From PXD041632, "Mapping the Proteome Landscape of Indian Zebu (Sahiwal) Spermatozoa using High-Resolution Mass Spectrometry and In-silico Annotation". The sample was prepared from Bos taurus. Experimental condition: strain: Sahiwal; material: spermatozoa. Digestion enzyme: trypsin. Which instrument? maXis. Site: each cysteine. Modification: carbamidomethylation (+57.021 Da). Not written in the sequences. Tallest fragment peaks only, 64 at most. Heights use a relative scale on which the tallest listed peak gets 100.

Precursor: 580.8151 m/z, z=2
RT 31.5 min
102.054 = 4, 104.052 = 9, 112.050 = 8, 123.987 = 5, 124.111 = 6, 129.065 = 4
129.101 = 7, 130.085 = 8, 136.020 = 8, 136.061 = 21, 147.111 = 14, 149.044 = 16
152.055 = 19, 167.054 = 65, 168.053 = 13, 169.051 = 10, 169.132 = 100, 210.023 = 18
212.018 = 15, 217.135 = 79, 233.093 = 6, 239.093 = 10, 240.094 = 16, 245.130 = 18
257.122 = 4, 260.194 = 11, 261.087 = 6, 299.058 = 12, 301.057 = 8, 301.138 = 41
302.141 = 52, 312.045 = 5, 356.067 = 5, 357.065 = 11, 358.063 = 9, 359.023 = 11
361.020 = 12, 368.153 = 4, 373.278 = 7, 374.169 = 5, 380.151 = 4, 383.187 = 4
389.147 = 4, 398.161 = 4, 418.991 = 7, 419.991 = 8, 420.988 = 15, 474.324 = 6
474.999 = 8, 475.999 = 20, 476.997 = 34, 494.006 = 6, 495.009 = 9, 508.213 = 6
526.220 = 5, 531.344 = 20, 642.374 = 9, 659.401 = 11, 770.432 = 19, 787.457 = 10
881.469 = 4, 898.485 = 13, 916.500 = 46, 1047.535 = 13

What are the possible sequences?
  LMEQQGTLLK	near certain

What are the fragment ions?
{"y1": 147.11, "y2": 260.19, "y3": 373.28, "y4": 474.32, "y5": 531.34, "y6": 659.40, "y7": 787.46, "y8": 916.50, "y9": 1047.54, "b2": 245.13, "b3": 374.17, "y1-H2O": 129.10, "y1-NH3": 130.09, "y6-NH3": 642.37, "y7-NH3": 770.43, "y8-H2O": 898.49, "a2": 217.14, "int MEQ": 389.15, "immonium E": 102.05, "immonium M": 104.05}

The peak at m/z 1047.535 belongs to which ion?
That peak, m/z 1047.535, is y9: the last 9 residues (MEQQGTLLK), charge 1+.